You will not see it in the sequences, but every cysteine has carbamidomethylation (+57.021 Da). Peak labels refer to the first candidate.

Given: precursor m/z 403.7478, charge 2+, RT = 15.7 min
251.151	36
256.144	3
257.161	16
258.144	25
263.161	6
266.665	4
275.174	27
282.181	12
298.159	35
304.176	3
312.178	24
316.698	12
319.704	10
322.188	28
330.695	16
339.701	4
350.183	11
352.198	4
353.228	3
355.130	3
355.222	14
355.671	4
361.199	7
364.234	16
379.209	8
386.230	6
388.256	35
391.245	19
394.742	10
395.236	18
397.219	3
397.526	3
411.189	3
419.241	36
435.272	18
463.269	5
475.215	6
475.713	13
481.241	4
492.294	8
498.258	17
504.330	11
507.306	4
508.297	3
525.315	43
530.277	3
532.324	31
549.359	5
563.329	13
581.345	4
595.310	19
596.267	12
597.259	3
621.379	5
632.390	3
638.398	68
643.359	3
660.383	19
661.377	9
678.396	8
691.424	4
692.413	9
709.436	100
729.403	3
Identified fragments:
275.174 → y2
388.256 → y3
525.315 → y4
263.161 → y4²⁺
638.398 → y5
319.704 → y5²⁺
709.436 → y6
355.222 → y6²⁺
282.181 → b3
419.241 → b4
532.324 → b5
266.665 → b5²⁺
660.383 → b6
330.695 → b6²⁺
257.161 → y2-H2O
258.144 → y2-NH3
507.306 → y4-H2O
692.413 → y6-NH3
643.359 → b6-NH3
391.245 → a4
504.330 → a5
632.390 → a6
394.742 → precursor-H2O²⁺
395.236 → precursor-NH3²⁺
251.151 → internal LH
322.188 → internal ALH
364.234 → internal LHL
379.209 → internal HLQ
435.272 → internal ALHL
492.294 → internal LHLQ
Rank 1: PALHLQK
Estimated confidence: confident
Theoretical neutral mass: 805.4810 Da
Error: +0.0 ppm
Intensity explained: 71%
Cleavages seen: 6 of 6
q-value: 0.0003
Protein's organism: Myxococcus xanthus
Neutral mass: 805.481 Da
Termini: one end was not made by the enzyme

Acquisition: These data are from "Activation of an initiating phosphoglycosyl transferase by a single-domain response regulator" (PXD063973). The specimen is from Myxococcus xanthus DK 1622. Experimental condition: strain: DK1622 background; material: cells. Proteolysis: trypsin. How were the spectra acquired? On Orbitrap Exploris 480, using HCD.